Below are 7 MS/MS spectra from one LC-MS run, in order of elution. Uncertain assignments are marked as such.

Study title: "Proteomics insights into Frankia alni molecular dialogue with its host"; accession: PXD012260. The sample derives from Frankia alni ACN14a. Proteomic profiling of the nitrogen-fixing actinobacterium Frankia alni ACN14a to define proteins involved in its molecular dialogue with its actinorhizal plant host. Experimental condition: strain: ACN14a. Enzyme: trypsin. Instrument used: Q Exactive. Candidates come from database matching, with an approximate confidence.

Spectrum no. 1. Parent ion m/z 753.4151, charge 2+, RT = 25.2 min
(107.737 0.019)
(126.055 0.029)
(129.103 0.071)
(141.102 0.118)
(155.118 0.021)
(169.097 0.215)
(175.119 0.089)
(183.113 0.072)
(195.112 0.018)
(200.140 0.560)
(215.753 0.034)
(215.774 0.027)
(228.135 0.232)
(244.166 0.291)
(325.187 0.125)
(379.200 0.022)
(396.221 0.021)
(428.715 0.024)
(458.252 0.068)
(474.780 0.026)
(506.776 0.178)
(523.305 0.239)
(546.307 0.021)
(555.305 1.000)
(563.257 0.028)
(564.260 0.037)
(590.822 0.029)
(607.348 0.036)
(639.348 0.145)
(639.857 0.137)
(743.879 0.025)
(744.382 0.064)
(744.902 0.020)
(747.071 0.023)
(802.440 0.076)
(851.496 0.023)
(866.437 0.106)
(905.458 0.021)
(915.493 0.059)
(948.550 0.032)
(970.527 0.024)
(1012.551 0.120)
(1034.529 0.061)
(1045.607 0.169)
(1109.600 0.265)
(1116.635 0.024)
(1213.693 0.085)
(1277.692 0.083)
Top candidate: NLPAPPPM[+15.9949]KVAEPK selected as M+1
Estimated confidence: 85%
Protein: Small ribosomal subunit protein bS16 (rpsP, Q0RDP2)
Location: 85-98
Labelled peaks:
(107.737 0.019) ?
(126.055 0.029) ?
(129.103 0.071) y1-H2O
(141.102 0.118) internal PA-CO
(155.118 0.021) ?
(169.097 0.215) internal PA
(175.119 0.089) ?
(183.113 0.072) ?
(195.112 0.018) internal PP
(200.140 0.560) a2
(215.753 0.034) ?
(215.774 0.027) ?
(228.135 0.232) b2
(244.166 0.291) y2
(325.187 0.125) b3
(379.200 0.022) b4-NH3
(396.221 0.021) b4
(428.715 0.024) ?
(458.252 0.068) y8^2
(474.780 0.026) y9-CH4SO^2
(506.776 0.178) y9^2
(523.305 0.239) y10-CH4SO^2
(546.307 0.021) y10-H2O^2
(555.305 1.000) y10^2
(563.257 0.028) ?
(564.260 0.037) ?
(590.822 0.029) y11^2
(607.348 0.036) y12-CH4SO^2
(639.348 0.145) y12^2
(639.857 0.137) ?
(743.879 0.025) ?
(744.382 0.064) ?
(744.902 0.020) ?
(747.071 0.023) ?
(802.440 0.076) ?
(851.496 0.023) y8-CH4SO
(866.437 0.106) ?
(905.458 0.021) ?
(915.493 0.059) y8
(948.550 0.032) y9-CH4SO
(970.527 0.024) ?
(1012.551 0.120) y9
(1034.529 0.061) ?
(1045.607 0.169) y10-CH4SO
(1109.600 0.265) y10
(1116.635 0.024) y11-CH4SO
(1213.693 0.085) y12-CH4SO
(1277.692 0.083) y12

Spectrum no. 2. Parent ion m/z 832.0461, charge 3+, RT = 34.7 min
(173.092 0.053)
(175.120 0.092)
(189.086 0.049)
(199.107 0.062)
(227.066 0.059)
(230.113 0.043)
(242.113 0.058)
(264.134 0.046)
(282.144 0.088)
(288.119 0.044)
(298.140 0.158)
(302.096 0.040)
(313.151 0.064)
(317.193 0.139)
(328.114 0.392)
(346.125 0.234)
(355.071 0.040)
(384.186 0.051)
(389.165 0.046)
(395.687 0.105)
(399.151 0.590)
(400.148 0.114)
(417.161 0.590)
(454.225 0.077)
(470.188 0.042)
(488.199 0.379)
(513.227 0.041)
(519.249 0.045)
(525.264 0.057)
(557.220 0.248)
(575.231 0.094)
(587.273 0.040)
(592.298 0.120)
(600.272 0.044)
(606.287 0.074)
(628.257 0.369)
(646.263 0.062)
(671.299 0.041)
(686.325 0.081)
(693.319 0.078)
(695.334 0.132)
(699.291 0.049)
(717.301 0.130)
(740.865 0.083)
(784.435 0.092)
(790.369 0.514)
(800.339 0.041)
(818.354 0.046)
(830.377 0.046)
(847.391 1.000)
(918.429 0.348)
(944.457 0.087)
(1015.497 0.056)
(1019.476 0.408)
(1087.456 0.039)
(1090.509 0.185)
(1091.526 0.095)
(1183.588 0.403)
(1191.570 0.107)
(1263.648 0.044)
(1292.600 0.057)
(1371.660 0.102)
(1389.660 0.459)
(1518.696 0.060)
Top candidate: unidentified

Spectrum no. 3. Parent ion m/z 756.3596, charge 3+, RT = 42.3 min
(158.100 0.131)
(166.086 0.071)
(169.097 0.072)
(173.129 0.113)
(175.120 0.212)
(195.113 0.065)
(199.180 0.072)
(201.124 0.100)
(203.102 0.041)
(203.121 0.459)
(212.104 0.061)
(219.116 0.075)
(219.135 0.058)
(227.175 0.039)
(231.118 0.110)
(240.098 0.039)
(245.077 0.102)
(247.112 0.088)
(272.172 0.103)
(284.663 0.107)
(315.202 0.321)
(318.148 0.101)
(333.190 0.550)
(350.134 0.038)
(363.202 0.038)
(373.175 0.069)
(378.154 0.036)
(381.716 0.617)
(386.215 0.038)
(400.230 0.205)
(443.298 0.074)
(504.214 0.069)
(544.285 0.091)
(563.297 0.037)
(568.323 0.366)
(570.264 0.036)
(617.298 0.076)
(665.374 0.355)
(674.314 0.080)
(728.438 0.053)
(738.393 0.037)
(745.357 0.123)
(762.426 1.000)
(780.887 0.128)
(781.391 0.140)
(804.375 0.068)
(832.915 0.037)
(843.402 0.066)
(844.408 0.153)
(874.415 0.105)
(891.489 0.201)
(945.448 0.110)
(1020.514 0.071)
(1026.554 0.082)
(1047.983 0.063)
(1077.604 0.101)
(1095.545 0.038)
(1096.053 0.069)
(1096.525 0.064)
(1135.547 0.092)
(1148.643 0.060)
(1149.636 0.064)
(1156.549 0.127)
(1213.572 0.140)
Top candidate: M[+15.9949]VAADLGAESGLDEEPPPAPAGR selected as M+1
Estimated confidence: 99%
Protein: Futalosine hydrolase (mqnB, Q0RB31)
Location: 137-159
Labelled peaks:
(158.100 0.131) ?
(166.086 0.071) ?
(169.097 0.072) internal PA
(173.129 0.113) ?
(175.120 0.212) y1
(195.113 0.065) internal PP
(199.180 0.072) ?
(201.124 0.100) ?
(203.102 0.041) ?
(203.121 0.459) ?
(212.104 0.061) ?
(219.116 0.075) a2
(219.135 0.058) ?
(227.175 0.039) ?
(231.118 0.110) ?
(240.098 0.039) ?
(245.077 0.102) internal DE
(247.112 0.088) b2
(272.172 0.103) ?
(284.663 0.107) y6^2
(315.202 0.321) ?
(318.148 0.101) b3
(333.190 0.550) y7^2
(350.134 0.038) ?
(363.202 0.038) internal PPPA
(373.175 0.069) internal SGLD
(378.154 0.036) ?
(381.716 0.617) y8^2
(386.215 0.038) ?
(400.230 0.205) y4
(443.298 0.074) ?
(504.214 0.069) b5
(544.285 0.091) ?
(563.297 0.037) ?
(568.323 0.366) y6
(570.264 0.036) ?
(617.298 0.076) b6
(665.374 0.355) y7
(674.314 0.080) b7
(728.438 0.053) ?
(738.393 0.037) ?
(745.357 0.123) b8
(762.426 1.000) y8
(780.887 0.128) ?
(781.391 0.140) ?
(804.375 0.068) ?
(832.915 0.037) ?
(843.402 0.066) ?
(844.408 0.153) ?
(874.415 0.105) ?
(891.489 0.201) ?
(945.448 0.110) ?
(1020.514 0.071) y10
(1026.554 0.082) ?
(1047.983 0.063) ?
(1077.604 0.101) ?
(1095.545 0.038) ?
(1096.053 0.069) ?
(1096.525 0.064) ?
(1135.547 0.092) y11
(1148.643 0.060) ?
(1149.636 0.064) ?
(1156.549 0.127) ?
(1213.572 0.140) ?

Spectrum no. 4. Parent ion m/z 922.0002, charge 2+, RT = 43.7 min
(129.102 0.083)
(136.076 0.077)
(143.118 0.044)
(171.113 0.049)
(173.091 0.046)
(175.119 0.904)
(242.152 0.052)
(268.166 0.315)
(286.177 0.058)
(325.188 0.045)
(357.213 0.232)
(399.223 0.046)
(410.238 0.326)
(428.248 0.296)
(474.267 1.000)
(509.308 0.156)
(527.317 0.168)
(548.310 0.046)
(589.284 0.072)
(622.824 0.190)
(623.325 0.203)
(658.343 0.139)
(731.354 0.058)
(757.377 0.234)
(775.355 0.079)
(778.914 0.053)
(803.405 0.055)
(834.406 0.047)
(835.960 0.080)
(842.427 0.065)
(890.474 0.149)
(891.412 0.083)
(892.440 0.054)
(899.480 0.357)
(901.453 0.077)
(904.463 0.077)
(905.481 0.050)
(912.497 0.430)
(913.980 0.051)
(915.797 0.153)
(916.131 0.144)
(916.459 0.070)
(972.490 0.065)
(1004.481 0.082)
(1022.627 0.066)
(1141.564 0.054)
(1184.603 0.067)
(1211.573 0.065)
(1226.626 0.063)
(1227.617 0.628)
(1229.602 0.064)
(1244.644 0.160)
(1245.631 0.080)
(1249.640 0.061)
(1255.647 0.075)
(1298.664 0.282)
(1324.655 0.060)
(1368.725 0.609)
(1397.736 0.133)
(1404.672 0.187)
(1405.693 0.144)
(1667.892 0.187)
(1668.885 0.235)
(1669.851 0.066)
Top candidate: ATLAAVAPGTPFRDGLER selected as M+1
Estimated confidence: 99%
Protein: DNA integrity scanning protein DisA (disA, Q0RBN2)
Location: 12-29
Labelled peaks:
(129.102 0.083) ?
(136.076 0.077) ?
(143.118 0.044) internal AV-CO
(171.113 0.049) internal AV
(173.091 0.046) b2
(175.119 0.904) y1
(242.152 0.052) internal AAV
(268.166 0.315) b3-H2O
(286.177 0.058) b3
(325.188 0.045) internal VAPG
(357.213 0.232) b4
(399.223 0.046) ?
(410.238 0.326) b5-H2O
(428.248 0.296) b5
(474.267 1.000) y4
(509.308 0.156) b6-H2O
(527.317 0.168) b6
(548.310 0.046) ?
(589.284 0.072) ?
(622.824 0.190) y11^2
(623.325 0.203) y11^2 isotope
(658.343 0.139) y12^2
(731.354 0.058) ?
(757.377 0.234) ?
(775.355 0.079) ?
(778.914 0.053) y15^2
(803.405 0.055) ?
(834.406 0.047) ?
(835.960 0.080) ?
(842.427 0.065) ?
(890.474 0.149) ?
(891.412 0.083) ?
(892.440 0.054) ?
(899.480 0.357) ?
(901.453 0.077) ?
(904.463 0.077) ?
(905.481 0.050) ?
(912.497 0.430) prec-H2O^2
(913.980 0.051) ?
(915.797 0.153) ?
(916.131 0.144) ?
(916.459 0.070) ?
(972.490 0.065) y8-NH3
(1004.481 0.082) ?
(1022.627 0.066) ?
(1141.564 0.054) ?
(1184.603 0.067) ?
(1211.573 0.065) ?
(1226.626 0.063) y11-H2O
(1227.617 0.628) y11-NH3
(1229.602 0.064) ?
(1244.644 0.160) y11
(1245.631 0.080) ?
(1249.640 0.061) ?
(1255.647 0.075) ?
(1298.664 0.282) y12-NH3
(1324.655 0.060) ?
(1368.725 0.609) b14
(1397.736 0.133) ?
(1404.672 0.187) ?
(1405.693 0.144) ?
(1667.892 0.187) b17
(1668.885 0.235) b17 isotope
(1669.851 0.066) ?

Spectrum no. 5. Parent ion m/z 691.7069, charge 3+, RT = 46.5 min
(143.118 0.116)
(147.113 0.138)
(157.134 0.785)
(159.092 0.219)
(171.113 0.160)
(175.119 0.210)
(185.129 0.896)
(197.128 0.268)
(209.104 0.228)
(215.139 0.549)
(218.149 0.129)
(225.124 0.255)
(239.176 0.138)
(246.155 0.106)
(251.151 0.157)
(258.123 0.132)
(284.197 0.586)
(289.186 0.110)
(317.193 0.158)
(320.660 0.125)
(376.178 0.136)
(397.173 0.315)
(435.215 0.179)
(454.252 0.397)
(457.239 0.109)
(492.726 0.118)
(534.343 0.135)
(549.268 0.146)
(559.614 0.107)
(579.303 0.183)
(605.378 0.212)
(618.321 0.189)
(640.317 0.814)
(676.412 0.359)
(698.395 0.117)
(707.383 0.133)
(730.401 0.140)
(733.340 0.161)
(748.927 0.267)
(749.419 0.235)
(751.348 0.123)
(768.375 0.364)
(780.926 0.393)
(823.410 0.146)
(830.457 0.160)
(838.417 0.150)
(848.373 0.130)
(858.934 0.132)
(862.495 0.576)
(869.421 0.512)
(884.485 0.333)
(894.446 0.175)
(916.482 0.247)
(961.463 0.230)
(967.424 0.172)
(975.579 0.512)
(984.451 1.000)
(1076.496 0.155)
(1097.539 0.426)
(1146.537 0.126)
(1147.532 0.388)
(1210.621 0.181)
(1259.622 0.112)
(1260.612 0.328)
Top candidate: LAVLHAAWLIDTQGEHAAR selected as M+1
Estimated confidence: 99%
Protein: Acyl-CoA dehydrogenase (FRAAL3561, Q0RJV6)
Location: 312-330
Labelled peaks:
(143.118 0.116) internal AV-CO
(147.113 0.138) ?
(157.134 0.785) a2
(159.092 0.219) immonium W
(171.113 0.160) internal AV
(175.119 0.210) y1
(185.129 0.896) b2
(197.128 0.268) ?
(209.104 0.228) internal HA
(215.139 0.549) ?
(218.149 0.129) ?
(225.124 0.255) ?
(239.176 0.138) ?
(246.155 0.106) y2
(251.151 0.157) internal LH
(258.123 0.132) internal AW
(284.197 0.586) b3
(289.186 0.110) ?
(317.193 0.158) y3
(320.660 0.125) y6^2
(376.178 0.136) y7-NH3^2
(397.173 0.315) ?
(435.215 0.179) y8^2
(454.252 0.397) y4
(457.239 0.109) ?
(492.726 0.118) y9^2
(534.343 0.135) b5
(549.268 0.146) y10^2
(559.614 0.107) ?
(579.303 0.183) ?
(605.378 0.212) b6
(618.321 0.189) ?
(640.317 0.814) y6
(676.412 0.359) b7
(698.395 0.117) ?
(707.383 0.133) ?
(730.401 0.140) ?
(733.340 0.161) ?
(748.927 0.267) ?
(749.419 0.235) ?
(751.348 0.123) y7-NH3
(768.375 0.364) y7
(780.926 0.393) ?
(823.410 0.146) ?
(830.457 0.160) ?
(838.417 0.150) y15^2
(848.373 0.130) ?
(858.934 0.132) ?
(862.495 0.576) b8
(869.421 0.512) y8
(884.485 0.333) ?
(894.446 0.175) ?
(916.482 0.247) ?
(961.463 0.230) ?
(967.424 0.172) y9-NH3
(975.579 0.512) b9
(984.451 1.000) y9
(1076.496 0.155) ?
(1097.539 0.426) y10
(1146.537 0.126) ?
(1147.532 0.388) ?
(1210.621 0.181) y11
(1259.622 0.112) ?
(1260.612 0.328) ?

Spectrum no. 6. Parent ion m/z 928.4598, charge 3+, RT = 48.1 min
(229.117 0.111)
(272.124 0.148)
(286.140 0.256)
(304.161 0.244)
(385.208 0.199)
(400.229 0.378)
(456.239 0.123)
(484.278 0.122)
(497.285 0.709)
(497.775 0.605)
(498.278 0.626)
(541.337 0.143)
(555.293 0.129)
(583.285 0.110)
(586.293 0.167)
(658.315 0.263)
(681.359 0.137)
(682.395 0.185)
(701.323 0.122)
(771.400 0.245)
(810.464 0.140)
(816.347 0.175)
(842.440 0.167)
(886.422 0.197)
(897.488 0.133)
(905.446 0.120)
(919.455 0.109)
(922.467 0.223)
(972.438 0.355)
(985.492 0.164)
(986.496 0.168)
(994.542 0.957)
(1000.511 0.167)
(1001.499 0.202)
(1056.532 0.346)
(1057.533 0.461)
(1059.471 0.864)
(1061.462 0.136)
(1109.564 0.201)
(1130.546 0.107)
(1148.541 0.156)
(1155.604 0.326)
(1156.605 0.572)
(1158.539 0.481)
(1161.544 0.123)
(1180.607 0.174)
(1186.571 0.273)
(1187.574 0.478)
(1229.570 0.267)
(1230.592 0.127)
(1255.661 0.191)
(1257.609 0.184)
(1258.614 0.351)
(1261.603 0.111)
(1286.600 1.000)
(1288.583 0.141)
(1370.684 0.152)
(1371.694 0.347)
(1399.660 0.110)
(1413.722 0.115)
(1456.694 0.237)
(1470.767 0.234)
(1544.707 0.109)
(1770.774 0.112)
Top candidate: QDPAFHLLAGDIC[+57.0215]YADPSGAGKPPQR selected as M+2
Estimated confidence: 90%
Protein: Phosphoesterase (FRAAL3959, Q0RIR4)
Location: 232-257
Labelled peaks:
(229.117 0.111) ?
(272.124 0.148) ?
(286.140 0.256) internal GDI
(304.161 0.244) ?
(385.208 0.199) ?
(400.229 0.378) y3
(456.239 0.123) ?
(484.278 0.122) ?
(497.285 0.709) y4
(497.775 0.605) y10^2
(498.278 0.626) y10^2 isotope
(541.337 0.143) ?
(555.293 0.129) y11^2
(583.285 0.110) b11^2
(586.293 0.167) ?
(658.315 0.263) ?
(681.359 0.137) ?
(682.395 0.185) y6
(701.323 0.122) ?
(771.400 0.245) ?
(810.464 0.140) y8
(816.347 0.175) ?
(842.440 0.167) ?
(886.422 0.197) y17-NH3^2
(897.488 0.133) y9
(905.446 0.120) b8-NH3
(919.455 0.109) ?
(922.467 0.223) b8
(972.438 0.355) ?
(985.492 0.164) ?
(986.496 0.168) ?
(994.542 0.957) y10
(1000.511 0.167) ?
(1001.499 0.202) ?
(1056.532 0.346) ?
(1057.533 0.461) ?
(1059.471 0.864) ?
(1061.462 0.136) ?
(1109.564 0.201) y11
(1130.546 0.107) ?
(1148.541 0.156) b11-NH3
(1155.604 0.326) ?
(1156.605 0.572) ?
(1158.539 0.481) ?
(1161.544 0.123) ?
(1180.607 0.174) y12
(1186.571 0.273) ?
(1187.574 0.478) ?
(1229.570 0.267) ?
(1230.592 0.127) ?
(1255.661 0.191) ?
(1257.609 0.184) ?
(1258.614 0.351) ?
(1261.603 0.111) b12-NH3
(1286.600 1.000) ?
(1288.583 0.141) ?
(1370.684 0.152) ?
(1371.694 0.347) ?
(1399.660 0.110) ?
(1413.722 0.115) ?
(1456.694 0.237) ?
(1470.767 0.234) ?
(1544.707 0.109) ?
(1770.774 0.112) b16-NH3

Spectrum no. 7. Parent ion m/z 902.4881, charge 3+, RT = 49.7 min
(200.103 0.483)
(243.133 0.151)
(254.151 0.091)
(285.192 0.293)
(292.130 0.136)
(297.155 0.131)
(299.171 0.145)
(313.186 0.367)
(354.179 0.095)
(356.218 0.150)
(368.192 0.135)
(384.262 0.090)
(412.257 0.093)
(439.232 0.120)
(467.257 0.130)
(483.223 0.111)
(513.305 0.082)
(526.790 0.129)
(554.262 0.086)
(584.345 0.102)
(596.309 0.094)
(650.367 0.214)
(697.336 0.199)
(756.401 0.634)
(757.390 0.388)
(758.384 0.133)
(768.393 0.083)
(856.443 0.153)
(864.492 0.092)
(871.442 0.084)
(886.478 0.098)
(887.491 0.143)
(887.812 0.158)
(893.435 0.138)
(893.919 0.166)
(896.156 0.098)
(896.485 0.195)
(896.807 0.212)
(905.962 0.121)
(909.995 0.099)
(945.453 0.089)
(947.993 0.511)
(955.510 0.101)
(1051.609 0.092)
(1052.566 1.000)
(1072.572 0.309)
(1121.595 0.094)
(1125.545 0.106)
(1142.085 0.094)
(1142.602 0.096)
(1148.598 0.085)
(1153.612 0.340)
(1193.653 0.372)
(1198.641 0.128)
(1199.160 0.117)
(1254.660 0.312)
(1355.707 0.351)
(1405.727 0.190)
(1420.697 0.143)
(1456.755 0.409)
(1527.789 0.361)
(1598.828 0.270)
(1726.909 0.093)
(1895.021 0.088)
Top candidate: YQLRPVESVARPDTEVSLVTFAAR selected as M+1
Estimated confidence: 90%
Protein: NADH dehydrogenase I chain L, membrane subunit (nuoL, Q0RRV7)
Location: 556-579
Labelled peaks:
(200.103 0.483) ?
(243.133 0.151) ?
(254.151 0.091) ?
(285.192 0.293) ?
(292.130 0.136) b2
(297.155 0.131) ?
(299.171 0.145) ?
(313.186 0.367) ?
(354.179 0.095) ?
(356.218 0.150) ?
(368.192 0.135) ?
(384.262 0.090) ?
(412.257 0.093) ?
(439.232 0.120) ?
(467.257 0.130) ?
(483.223 0.111) ?
(513.305 0.082) ?
(526.790 0.129) ?
(554.262 0.086) ?
(584.345 0.102) ?
(596.309 0.094) ?
(650.367 0.214) b11^2
(697.336 0.199) ?
(756.401 0.634) b13^2
(757.390 0.388) ?
(758.384 0.133) ?
(768.393 0.083) ?
(856.443 0.153) ?
(864.492 0.092) y8
(871.442 0.084) b15^2
(886.478 0.098) b7
(887.491 0.143) ?
(887.812 0.158) ?
(893.435 0.138) ?
(893.919 0.166) ?
(896.156 0.098) prec-H2O^3
(896.485 0.195) prec-NH3^3
(896.807 0.212) ?
(905.962 0.121) ?
(909.995 0.099) y17^2
(945.453 0.089) ?
(947.993 0.511) ?
(955.510 0.101) b8-H2O
(1051.609 0.092) ?
(1052.566 1.000) ?
(1072.572 0.309) b9
(1121.595 0.094) ?
(1125.545 0.106) ?
(1142.085 0.094) ?
(1142.602 0.096) ?
(1148.598 0.085) ?
(1153.612 0.340) ?
(1193.653 0.372) y11
(1198.641 0.128) y22-NH3^2
(1199.160 0.117) ?
(1254.660 0.312) ?
(1355.707 0.351) ?
(1405.727 0.190) y13
(1420.697 0.143) ?
(1456.755 0.409) ?
(1527.789 0.361) ?
(1598.828 0.270) ?
(1726.909 0.093) ?
(1895.021 0.088) ?